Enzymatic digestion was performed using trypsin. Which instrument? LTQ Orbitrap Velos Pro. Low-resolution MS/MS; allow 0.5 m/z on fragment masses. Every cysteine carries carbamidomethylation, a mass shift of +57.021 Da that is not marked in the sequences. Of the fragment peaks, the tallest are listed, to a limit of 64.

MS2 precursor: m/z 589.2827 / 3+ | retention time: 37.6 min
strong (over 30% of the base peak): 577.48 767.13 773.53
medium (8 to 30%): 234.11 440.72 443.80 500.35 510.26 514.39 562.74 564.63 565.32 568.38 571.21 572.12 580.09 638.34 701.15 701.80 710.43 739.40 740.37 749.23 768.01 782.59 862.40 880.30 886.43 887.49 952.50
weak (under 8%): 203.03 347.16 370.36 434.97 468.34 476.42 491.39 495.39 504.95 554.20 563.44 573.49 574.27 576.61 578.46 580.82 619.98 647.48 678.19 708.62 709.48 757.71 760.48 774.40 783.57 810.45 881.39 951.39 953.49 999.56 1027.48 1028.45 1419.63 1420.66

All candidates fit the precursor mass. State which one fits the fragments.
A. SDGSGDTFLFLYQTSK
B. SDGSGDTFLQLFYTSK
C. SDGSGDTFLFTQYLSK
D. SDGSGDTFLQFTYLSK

Candidate C, SDGSGDTFLFTQYLSK.

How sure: 0.99
Peaks accounted for:
| m/z | ion |
|---|---|
| 767.13 | b14²⁺ or b8 |
| 773.53 | y14-H2O²⁺ |
| 739.40 | y6 |
| 886.43 | y7 |
| 710.43 | b13²⁺ or y12²⁺ |
| 880.30 | b9 |
| 443.80 | y7²⁺ |
| 782.59 | y14²⁺ |
| 749.23 | b8-H2O |
| 638.34 | y5 |
| 740.37 | y6 M+1 |
| 887.49 | y7 M+1 |
| 510.26 | y4 |
| 234.11 | y2 |
| 500.35 | y8²⁺ |
| 440.72 | b9²⁺ |
| 514.39 | b10²⁺ |
| 564.63 | b11²⁺ |
| 862.40 | b9-H2O |
| 810.45 | b15²⁺ |
| 881.39 | b9 M+1 |
| 1027.48 | b10 |
| 491.39 | y8-H2O²⁺ |
| 370.36 | y6²⁺ |
| 999.56 | y8 |
| 203.03 | b2 |
| 1028.45 | b10 M+1 |